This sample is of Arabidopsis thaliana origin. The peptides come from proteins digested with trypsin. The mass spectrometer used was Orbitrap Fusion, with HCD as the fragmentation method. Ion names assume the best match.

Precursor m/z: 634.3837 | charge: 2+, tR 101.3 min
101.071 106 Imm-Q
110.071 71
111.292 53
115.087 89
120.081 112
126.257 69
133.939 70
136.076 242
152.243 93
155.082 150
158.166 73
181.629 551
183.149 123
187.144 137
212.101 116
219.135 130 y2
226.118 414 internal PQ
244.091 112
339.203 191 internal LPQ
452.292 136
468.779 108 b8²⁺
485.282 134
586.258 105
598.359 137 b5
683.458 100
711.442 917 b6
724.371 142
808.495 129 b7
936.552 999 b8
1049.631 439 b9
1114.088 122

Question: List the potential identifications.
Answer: KLQDILPQIIS
How sure: confident, 99%
Other candidates: none close

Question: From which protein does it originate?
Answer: Nascent polypeptide-associated complex subunit beta (At1g73230, Q9CAT7), residues 92 to 102 (shared; other genes: 4).

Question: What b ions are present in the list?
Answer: b5, b6, b7, b8 and b9.

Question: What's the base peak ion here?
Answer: The ion observed at m/z 936.552 is b8. It represents the first 8 residues (KLQDILPQ), charge 1+.

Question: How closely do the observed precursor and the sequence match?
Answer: Calculated m/z 634.3846 implies an error of -1.5 ppm.